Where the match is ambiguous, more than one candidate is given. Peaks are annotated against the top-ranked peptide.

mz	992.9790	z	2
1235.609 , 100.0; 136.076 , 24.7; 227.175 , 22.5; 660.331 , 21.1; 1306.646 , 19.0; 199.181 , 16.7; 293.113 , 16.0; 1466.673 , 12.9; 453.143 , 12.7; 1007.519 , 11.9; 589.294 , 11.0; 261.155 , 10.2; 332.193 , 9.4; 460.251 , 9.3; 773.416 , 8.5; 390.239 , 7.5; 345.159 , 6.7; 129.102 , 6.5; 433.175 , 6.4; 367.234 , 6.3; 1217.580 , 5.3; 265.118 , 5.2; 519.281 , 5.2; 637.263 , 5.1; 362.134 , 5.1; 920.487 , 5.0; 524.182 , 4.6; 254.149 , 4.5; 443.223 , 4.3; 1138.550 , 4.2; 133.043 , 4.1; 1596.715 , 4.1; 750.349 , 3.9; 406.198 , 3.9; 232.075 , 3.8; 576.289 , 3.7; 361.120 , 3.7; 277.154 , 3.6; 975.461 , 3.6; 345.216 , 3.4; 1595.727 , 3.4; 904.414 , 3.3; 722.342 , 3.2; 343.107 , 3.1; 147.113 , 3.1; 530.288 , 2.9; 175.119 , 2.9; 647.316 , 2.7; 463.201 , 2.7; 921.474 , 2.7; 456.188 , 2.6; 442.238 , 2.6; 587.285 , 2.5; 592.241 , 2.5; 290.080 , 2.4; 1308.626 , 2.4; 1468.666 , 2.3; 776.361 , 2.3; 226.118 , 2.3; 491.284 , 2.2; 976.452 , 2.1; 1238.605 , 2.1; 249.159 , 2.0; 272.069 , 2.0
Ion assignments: 147.113 [y1], 261.155 [y3], 332.193 [y4], 460.251 [y5], 589.294 [y6], 660.331 [y7], 773.416 [y8], 920.487 [y9], 1007.519 [y10], 1138.550 [y11], 1235.609 [y12], 1306.646 [y13], 1466.673 [y14], 1595.727 [y15], 227.175 [b2], 390.239 [b3], 519.281 [b4], 750.349 [b6], 129.102 [y1-H2O], 443.223 [y5-NH3], 199.181 [a2], 491.284 [a4], 232.075 [internal C[Carbamidomethyl]A], 249.159 [internal LY-CO], 265.118 [internal YE-CO], 272.069 [internal EC[Carbamidomethyl]-H2O], 277.154 [internal LY], 290.080 [internal EC[Carbamidomethyl]], 293.113 [internal YE], 343.107 [internal EC[Carbamidomethyl]A-H2O], 361.120 [internal EC[Carbamidomethyl]A], 406.198 [internal LYE], 453.143 [internal YEC[Carbamidomethyl]], 463.201 [internal PMSF], 524.182 [internal YEC[Carbamidomethyl]A], 576.289 [internal PMSFI], 133.043 [immonium C(cam)], 136.076 [immonium Y]
Assignment: LLYEC[Carbamidomethyl]APMSFIAEQAGGK
Assignment confidence: 0.99
PTMs: carbamidomethylation on C5; Chemical formula: C88H137N21O27S2; Calculated monoisotopic mass: 1983.9434 Da; Precursor mass error: +0.0 ppm; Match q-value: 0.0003; Source protein: Fructose-1,6-bisphosphatase, chloroplastic (LOC100840857, A0A2K2DTT5); Protein positions: 414-431; Organism: Brachypodium distachyon; Measured neutral mass: 1983.943 Da; Order not shown by the fragments: none

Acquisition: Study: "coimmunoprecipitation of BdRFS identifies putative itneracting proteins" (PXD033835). Taxonomy: Brachypodium distachyon. Co-IP eluates run briefly on 12.5% SDS-PAGE, excised as single band, reduced, alkylated, in-gel trypsin digested; nanoLC on C18 PepMap 25 cm, 30 min gradient; Q Exactive HF-X top-15 DDA with HCD. Sample details: material: leaf; health: healthy; extract: co-immunoprecipitation eluate, in-gel trypsin digest. Proteins were cut into peptides with trypsin. Processing: isotope clusters collapsed and converted to charge 1; other peaks left as measured.